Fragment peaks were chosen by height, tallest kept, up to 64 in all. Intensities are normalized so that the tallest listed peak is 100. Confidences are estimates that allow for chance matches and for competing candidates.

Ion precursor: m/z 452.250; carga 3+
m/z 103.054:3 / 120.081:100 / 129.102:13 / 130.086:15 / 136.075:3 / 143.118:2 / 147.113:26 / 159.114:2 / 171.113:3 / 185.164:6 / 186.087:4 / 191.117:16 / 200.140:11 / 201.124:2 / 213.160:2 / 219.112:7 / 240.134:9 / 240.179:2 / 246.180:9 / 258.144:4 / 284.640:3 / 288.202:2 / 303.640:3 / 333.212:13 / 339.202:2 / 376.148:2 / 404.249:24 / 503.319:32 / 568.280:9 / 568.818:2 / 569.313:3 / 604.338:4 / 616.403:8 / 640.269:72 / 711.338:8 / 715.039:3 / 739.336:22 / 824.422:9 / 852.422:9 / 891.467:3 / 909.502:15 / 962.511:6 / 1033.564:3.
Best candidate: FANIGDVIVASVK with a sodium ion in place of a proton (+21.982 Da) (unlocalised)
Confidence: very likely
Next best: none close
Precursor neutral mass: 1353.728 Da
Ion assignments: 147.113 is y1; 246.180 is y2; 333.212 is y3; 404.249 is y4; 503.319 is y5; 616.403 is y6; 909.502 is y9; 568.818 is y11^2; 604.338 is y12^2; 219.112 is b2; 640.269 is b6; 739.336 is b7; 852.422 is b8; 129.102 is y1-H2O; 130.086 is y1-NH3; 191.117 is a2; 711.338 is a7; 824.422 is a8; 143.118 is internal IG-CO; 171.113 is internal IG; 185.164 is internal VI-CO; 186.087 is internal AN; 213.160 is internal VI; 240.134 is internal VAS-H2O; 258.144 is internal VAS; 120.081 is imm(F)

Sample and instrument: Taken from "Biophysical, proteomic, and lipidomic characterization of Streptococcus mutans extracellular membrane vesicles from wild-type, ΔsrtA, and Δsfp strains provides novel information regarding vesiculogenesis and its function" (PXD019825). The sample was taken from Streptococcus mutans serotype C. Sample details: material: cytoplasmic membrane; medium: Terleckyj defined medium; genotype: srtA deletion. The proteins were cleaved with trypsin. Data were collected on Q Exactive HF.